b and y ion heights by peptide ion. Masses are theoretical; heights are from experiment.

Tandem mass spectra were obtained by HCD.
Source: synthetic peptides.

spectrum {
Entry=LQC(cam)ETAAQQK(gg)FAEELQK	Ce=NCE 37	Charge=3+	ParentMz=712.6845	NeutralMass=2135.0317
1) m/z 864.446 (I 100) [y7]
2) m/z 242.150 (I 99) [b2]
3) m/z 717.378 (I 72) [y6]
4) m/z 517.298 (I 42) [y4]
5) m/z 147.113 (I 40) [y1]
6) m/z 275.171 (I 40) [y2]
7) m/z 646.341 (I 40) [y5]
8) m/z 388.255 (I 35) [y3]
9) m/z 1106.584 (I 29) [y8]
10) m/z 1433.738 (I 14) [y11]
11) m/z 402.181 (I 13) [b3]
12) m/z 1234.643 (I 12) [y9]
13) m/z 703.308 (I 10) [b6]
}

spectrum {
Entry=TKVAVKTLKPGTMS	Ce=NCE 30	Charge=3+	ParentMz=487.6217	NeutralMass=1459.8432
1) m/z 616.358 (I 100) [y12++]
2) m/z 230.150 (I 80) [b2]
3) m/z 106.050 (I 74) [y1]
4) m/z 492.212 (I 62) [y5]
5) m/z 499.324 (I 59) [b5]
6) m/z 834.439 (I 42) [y8]
7) m/z 421.279 (I 32) [b8++]
8) m/z 620.307 (I 32) [y6]
9) m/z 329.218 (I 31) [b3]
10) m/z 562.364 (I 28) [b11++]
11) m/z 400.255 (I 27) [b4]
12) m/z 733.391 (I 27) [y7]
13) m/z 566.823 (I 26) [y11++]
14) m/z 237.090 (I 20) [y2]
15) m/z 481.771 (I 19) [y9++]
16) m/z 612.887 (I 18) [b12++]
17) m/z 627.419 (I 16) [b6]
18) m/z 680.405 (I 12) [y13++]
19) m/z 678.408 (I 10) [b13++]
20) m/z 962.534 (I 10) [y9]
21) m/z 531.305 (I 9) [y10++]
22) m/z 364.737 (I 5) [b7++]
23) m/z 314.213 (I 4) [b6++]
24) m/z 485.326 (I 4) [b9++]
25) m/z 841.551 (I 4) [b8]
26) m/z 338.138 (I 2) [y3]
27) m/z 417.723 (I 2) [y8++]
28) m/z 1061.602 (I 2) [y10]
}

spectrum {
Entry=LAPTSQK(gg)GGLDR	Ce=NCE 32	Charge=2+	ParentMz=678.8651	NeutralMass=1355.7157
1) m/z 586.805 (I 100) [y10++]
2) m/z 974.501 (I 21) [y8]
3) m/z 1172.602 (I 17) [y10]
4) m/z 517.273 (I 15) [y5]
5) m/z 1075.549 (I 15) [y9]
6) m/z 622.323 (I 14) [y11++]
7) m/z 759.411 (I 12) [y6]
8) m/z 175.119 (I 8) [y1]
9) m/z 887.469 (I 7) [y7]
10) m/z 538.278 (I 6) [y9++]
11) m/z 185.128 (I 5) [b2]
12) m/z 487.754 (I 4) [y8++]
13) m/z 290.146 (I 3) [y2]
}

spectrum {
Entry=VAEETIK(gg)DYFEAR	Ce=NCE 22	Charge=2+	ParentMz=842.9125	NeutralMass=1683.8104
1) m/z 1042.495 (I 100) [y7]
2) m/z 800.357 (I 70) [y6]
3) m/z 757.860 (I 42) [y11++]
4) m/z 793.378 (I 28) [y12++]
5) m/z 885.468 (I 28) [b7]
6) m/z 1155.579 (I 28) [y8]
7) m/z 522.267 (I 26) [y4]
8) m/z 685.330 (I 24) [y5]
9) m/z 530.246 (I 22) [b5]
10) m/z 693.338 (I 21) [y10++]
11) m/z 171.113 (I 20) [b2]
12) m/z 1256.627 (I 20) [y9]
13) m/z 429.198 (I 18) [b4]
14) m/z 643.330 (I 18) [b6]
15) m/z 175.119 (I 17) [y1]
16) m/z 246.156 (I 17) [y2]
}

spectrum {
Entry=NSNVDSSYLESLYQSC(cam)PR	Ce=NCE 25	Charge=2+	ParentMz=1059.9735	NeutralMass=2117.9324
1) m/z 1010.472 (I 100) [y8]
2) m/z 1139.515 (I 97) [y9]
3) m/z 1252.599 (I 83) [y10]
4) m/z 810.356 (I 79) [y6]
5) m/z 647.293 (I 71) [y5]
6) m/z 1704.753 (I 71) [y14]
7) m/z 415.194 (I 52) [b4]
8) m/z 1415.662 (I 51) [y11]
9) m/z 519.234 (I 46) [y4]
10) m/z 1502.694 (I 46) [y12]
11) m/z 1589.726 (I 46) [y13]
12) m/z 272.172 (I 40) [y2]
13) m/z 202.082 (I 38) [b2]
14) m/z 316.125 (I 36) [b3]
15) m/z 923.440 (I 33) [y7]
16) m/z 432.202 (I 28) [y3]
17) m/z 530.221 (I 26) [b5]
18) m/z 1109.475 (I 24) [b10]
19) m/z 980.432 (I 19) [b9]
20) m/z 1803.822 (I 13) [y15]
21) m/z 867.348 (I 12) [b8]
22) m/z 617.253 (I 11) [b6]
23) m/z 704.285 (I 10) [b7]
24) m/z 1309.591 (I 7) [b12]
25) m/z 1472.654 (I 7) [b13]
26) m/z 1687.745 (I 7) [b15]
27) m/z 175.119 (I 6) [y1]
28) m/z 1196.507 (I 6) [b11]
}

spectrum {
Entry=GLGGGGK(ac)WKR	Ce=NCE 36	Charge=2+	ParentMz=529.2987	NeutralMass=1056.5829
1) m/z 887.485 (I 100) [y8]
2) m/z 444.246 (I 58) [y8++]
3) m/z 415.735 (I 22) [y7++]
4) m/z 175.119 (I 21) [y1]
5) m/z 830.463 (I 19) [y7]
6) m/z 171.113 (I 18) [b2]
7) m/z 489.293 (I 17) [y3]
8) m/z 387.224 (I 15) [y6++]
9) m/z 773.442 (I 14) [y6]
10) m/z 716.420 (I 10) [y5]
11) m/z 500.788 (I 9) [y9++]
12) m/z 303.214 (I 7) [y2]
13) m/z 228.134 (I 6) [b3]
14) m/z 358.714 (I 6) [y5++]
15) m/z 659.399 (I 5) [y4]
16) m/z 285.156 (I 4) [b4]
17) m/z 342.177 (I 3) [b5]
18) m/z 399.199 (I 3) [b6]
}

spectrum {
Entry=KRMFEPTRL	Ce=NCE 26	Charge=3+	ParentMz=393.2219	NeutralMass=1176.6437
1) m/z 486.303 (I 100) [y4]
2) m/z 243.655 (I 25) [y4++]
3) m/z 389.251 (I 12) [y3]
4) m/z 346.681 (I 9) [b5++]
5) m/z 692.355 (I 9) [b5]
6) m/z 525.282 (I 8) [y8++]
7) m/z 615.346 (I 7) [y5]
8) m/z 132.102 (I 5) [y1]
9) m/z 563.312 (I 3) [b4]
10) m/z 282.160 (I 2) [b4++]
11) m/z 288.203 (I 2) [y2]
12) m/z 416.244 (I 2) [b3]
13) m/z 762.414 (I 2) [y6]
14) m/z 285.203 (I 1) [b2]
}

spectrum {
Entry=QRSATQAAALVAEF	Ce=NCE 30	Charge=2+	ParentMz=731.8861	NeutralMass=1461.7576
1) m/z 443.236 (I 100) [b4]
2) m/z 499.773 (I 61) [b10++]
3) m/z 885.454 (I 60) [b9]
4) m/z 998.538 (I 48) [b10]
5) m/z 407.712 (I 46) [b8++]
6) m/z 1097.606 (I 32) [b11]
7) m/z 549.307 (I 27) [b11++]
8) m/z 1168.643 (I 22) [b12]
9) m/z 814.417 (I 15) [b8]
10) m/z 166.086 (I 12) [y1]
11) m/z 372.199 (I 11) [b3]
12) m/z 295.129 (I 9) [y2]
13) m/z 366.166 (I 9) [y3]
14) m/z 743.379 (I 7) [b7]
15) m/z 584.825 (I 5) [b12++]
16) m/z 672.342 (I 5) [b6]
17) m/z 465.234 (I 3) [y4]
18) m/z 649.356 (I 3) [y6]
}

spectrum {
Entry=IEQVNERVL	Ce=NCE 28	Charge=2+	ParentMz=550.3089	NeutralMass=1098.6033
1) m/z 243.134 (I 100) [b2]
2) m/z 857.484 (I 99) [y7]
3) m/z 630.357 (I 86) [y5]
4) m/z 729.425 (I 65) [y6]
5) m/z 371.193 (I 63) [b3]
6) m/z 986.527 (I 32) [y8]
7) m/z 429.246 (I 25) [y7++]
8) m/z 387.271 (I 21) [y3]
9) m/z 516.314 (I 20) [y4]
10) m/z 435.227 (I 15) [b7++]
11) m/z 132.102 (I 9) [y1]
12) m/z 470.261 (I 8) [b4]
13) m/z 484.762 (I 8) [b8++]
14) m/z 231.170 (I 7) [y2]
15) m/z 493.767 (I 7) [y8++]
16) m/z 968.516 (I 7) [b8]
17) m/z 869.448 (I 5) [b7]
18) m/z 315.682 (I 4) [y5++]
19) m/z 365.216 (I 3) [y6++]
}

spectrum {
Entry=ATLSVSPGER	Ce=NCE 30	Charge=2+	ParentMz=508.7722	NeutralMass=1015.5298
1) m/z 731.368 (I 100) [y7]
2) m/z 545.268 (I 88) [y5]
3) m/z 644.336 (I 49) [y6]
4) m/z 458.236 (I 35) [y4]
5) m/z 844.452 (I 32) [y8]
6) m/z 175.119 (I 28) [y1]
7) m/z 173.092 (I 27) [b2]
8) m/z 373.208 (I 9) [b4]
9) m/z 422.730 (I 6) [y8++]
10) m/z 286.176 (I 3) [b3]
11) m/z 361.183 (I 2) [y3]
12) m/z 273.138 (I 1) [y5++]
13) m/z 322.672 (I 1) [y6++]
14) m/z 472.277 (I 1) [b5]
15) m/z 559.309 (I 1) [b6]
}

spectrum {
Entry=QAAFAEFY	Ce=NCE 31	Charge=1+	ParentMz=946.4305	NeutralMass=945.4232
1) m/z 271.140 (I 100) [b3]
2) m/z 200.103 (I 68) [b2]
3) m/z 329.150 (I 38) [y2]
4) m/z 418.208 (I 35) [b4]
5) m/z 618.288 (I 24) [b6]
6) m/z 489.246 (I 15) [b5]
7) m/z 182.081 (I 12) [y1]
8) m/z 747.335 (I 12) [y6]
9) m/z 765.357 (I 5) [b7]
10) m/z 676.298 (I 4) [y5]
}

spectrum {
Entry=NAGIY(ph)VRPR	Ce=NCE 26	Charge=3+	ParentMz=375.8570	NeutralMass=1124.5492
1) m/z 470.742 (I 100) [y7++]
2) m/z 385.689 (I 51) [y5++]
3) m/z 442.231 (I 37) [y6++]
4) m/z 506.260 (I 34) [y8++]
5) m/z 264.174 (I 21) [y4++]
6) m/z 770.371 (I 12) [y5]
7) m/z 272.172 (I 11) [y2]
8) m/z 175.119 (I 9) [y1]
9) m/z 186.087 (I 8) [b2]
10) m/z 428.273 (I 8) [y3]
11) m/z 214.640 (I 4) [y3++]
12) m/z 527.341 (I 4) [y4]
}

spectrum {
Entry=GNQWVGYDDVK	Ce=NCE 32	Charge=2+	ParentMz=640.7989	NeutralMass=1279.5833
1) m/z 696.320 (I 100) [y6]
2) m/z 795.388 (I 61) [y7]
3) m/z 300.130 (I 40) [b3]
4) m/z 246.181 (I 37) [y2]
5) m/z 981.468 (I 32) [y8]
6) m/z 172.072 (I 27) [b2]
7) m/z 147.113 (I 18) [y1]
8) m/z 486.210 (I 17) [b4]
9) m/z 476.235 (I 16) [y4]
10) m/z 361.208 (I 13) [y3]
11) m/z 639.298 (I 10) [y5]
12) m/z 585.278 (I 6) [b5]
13) m/z 398.198 (I 2) [y7++]
14) m/z 1109.526 (I 1) [y9]
}

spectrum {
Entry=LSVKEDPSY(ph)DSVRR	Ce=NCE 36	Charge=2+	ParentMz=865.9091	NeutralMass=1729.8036
1) m/z 1059.462 (I 100) [y8]
2) m/z 517.320 (I 36) [y4]
3) m/z 672.356 (I 36) [b6]
4) m/z 530.235 (I 33) [y8++]
5) m/z 175.119 (I 32) [y1]
6) m/z 716.317 (I 19) [y11++]
7) m/z 1174.489 (I 18) [y9]
8) m/z 201.123 (I 17) [b2]
9) m/z 557.329 (I 10) [b5]
10) m/z 809.367 (I 7) [y13++]
11) m/z 765.851 (I 6) [y12++]
}